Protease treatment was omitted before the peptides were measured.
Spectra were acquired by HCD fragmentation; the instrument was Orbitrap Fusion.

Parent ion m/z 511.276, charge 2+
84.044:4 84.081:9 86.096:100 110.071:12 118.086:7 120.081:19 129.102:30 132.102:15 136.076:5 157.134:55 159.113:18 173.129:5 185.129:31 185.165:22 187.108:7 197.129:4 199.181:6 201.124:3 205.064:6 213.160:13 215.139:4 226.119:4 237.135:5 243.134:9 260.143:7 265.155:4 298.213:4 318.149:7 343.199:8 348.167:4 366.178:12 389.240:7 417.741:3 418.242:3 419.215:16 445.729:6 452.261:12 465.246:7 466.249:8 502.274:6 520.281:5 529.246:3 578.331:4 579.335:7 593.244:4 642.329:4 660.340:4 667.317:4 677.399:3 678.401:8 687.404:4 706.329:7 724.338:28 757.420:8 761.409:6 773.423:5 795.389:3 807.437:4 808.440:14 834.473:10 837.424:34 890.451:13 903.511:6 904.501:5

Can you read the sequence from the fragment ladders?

The precursor's neutral mass is 1020.537 Da, given m/z 511.276 and charge 2+.

y ladder, read from the C-terminal end, beginning with water plus a proton (19.018):
y1 132.102: +113.084 = L/I
y3 389.240: +257.138 = a gap (could be E + K, or R + T, in either order)
y4 520.281: +131.041 = M
y5 667.317: +147.036 = M(+15.99)
y6 724.338: +57.021 = G
y7 837.424: +113.086 = L/I
Delta (MH+ - last y): 184.12 = a gap (could be A + L/I, in either order)

b ions, from the N-terminus, starting at a proton (1.007):
b2 185.129: +184.122 = a gap (could be A + L/I, in either order)
b3 298.213: +113.084 = L/I
b5 502.274: +204.061 = a gap (could be C + T, or G + M(+15.99), in either order)
b7 761.409: +259.135 = a gap (could be K + M, in either order)
b8 890.451: +129.042 = E
Beyond the last b ion, up to the whole peptide (MH+, less water): 113.08 = L/I

b 761.409 plus y 389.240 differs from the neutral mass plus two protons by 128.10 = K

These steps get as far as (184.122 Da)LGM[+15.9949]MKEL, leaving the gaps open. I and L are not distinguished.

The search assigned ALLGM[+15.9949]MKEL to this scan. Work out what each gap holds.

AL accounts for the 184.122 gap (calc. 184.121).
Peptide mass: 1020.535 Da (calculated).

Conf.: 0.98
Explained peaks: 84.044: immonium E-H2O, 84.081: immonium K-NH3, 86.096: immonium L/I, 132.102: y1, 157.134: a2, 185.129: b2, 205.064: int. GM[+15.9949], 243.134: y2-H2O, 260.143: int. MK, 298.213: b3, 318.149: int. LGM[+15.9949], 389.240: y3, 419.215: y7 2+, 445.729: b8 2+, 502.274: b5, 520.281: y4, 660.340: y6-CH4SO, 667.317: y5, 706.329: y6-H2O, 724.338: y6, 761.409: b7, 773.423: y7-CH4SO, 837.424: y7, 890.451: b8